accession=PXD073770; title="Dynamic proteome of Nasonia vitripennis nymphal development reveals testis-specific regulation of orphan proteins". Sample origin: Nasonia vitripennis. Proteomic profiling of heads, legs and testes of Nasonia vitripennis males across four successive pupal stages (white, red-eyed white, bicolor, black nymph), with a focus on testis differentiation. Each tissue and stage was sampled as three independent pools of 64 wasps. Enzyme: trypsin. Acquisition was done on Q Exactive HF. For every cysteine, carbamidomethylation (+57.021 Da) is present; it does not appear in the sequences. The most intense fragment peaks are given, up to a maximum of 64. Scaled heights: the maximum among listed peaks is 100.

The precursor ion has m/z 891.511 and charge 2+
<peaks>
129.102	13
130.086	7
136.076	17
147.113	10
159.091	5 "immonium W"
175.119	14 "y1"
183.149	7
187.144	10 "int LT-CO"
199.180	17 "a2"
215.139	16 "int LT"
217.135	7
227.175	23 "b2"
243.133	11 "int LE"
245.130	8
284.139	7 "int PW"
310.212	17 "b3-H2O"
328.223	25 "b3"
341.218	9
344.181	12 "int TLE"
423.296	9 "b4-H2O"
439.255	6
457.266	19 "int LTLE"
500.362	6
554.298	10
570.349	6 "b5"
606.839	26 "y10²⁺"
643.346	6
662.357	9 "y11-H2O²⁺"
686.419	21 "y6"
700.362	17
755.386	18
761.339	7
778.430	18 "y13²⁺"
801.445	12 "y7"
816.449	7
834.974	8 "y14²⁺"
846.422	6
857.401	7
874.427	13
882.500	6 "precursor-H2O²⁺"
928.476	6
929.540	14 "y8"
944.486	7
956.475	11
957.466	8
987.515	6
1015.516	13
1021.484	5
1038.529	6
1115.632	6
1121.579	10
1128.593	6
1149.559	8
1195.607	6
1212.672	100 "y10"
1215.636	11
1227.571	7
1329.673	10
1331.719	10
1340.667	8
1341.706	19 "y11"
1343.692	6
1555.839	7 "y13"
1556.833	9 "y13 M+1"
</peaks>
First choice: ILTLEPWKDGEVLLR
Confidence in the match: high
PTMs: none | Molecular formula: C83H136N20O23 | Intensity explained: 57% | Bond coverage: 9 of 14 | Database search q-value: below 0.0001
Likely interfering peptide: LLNLNSLAQQEAELAR [z=2] - 341.218 = b3, 1015.516 = y9, 1128.593 = y10, 1215.636 = y11, 1329.673 = y12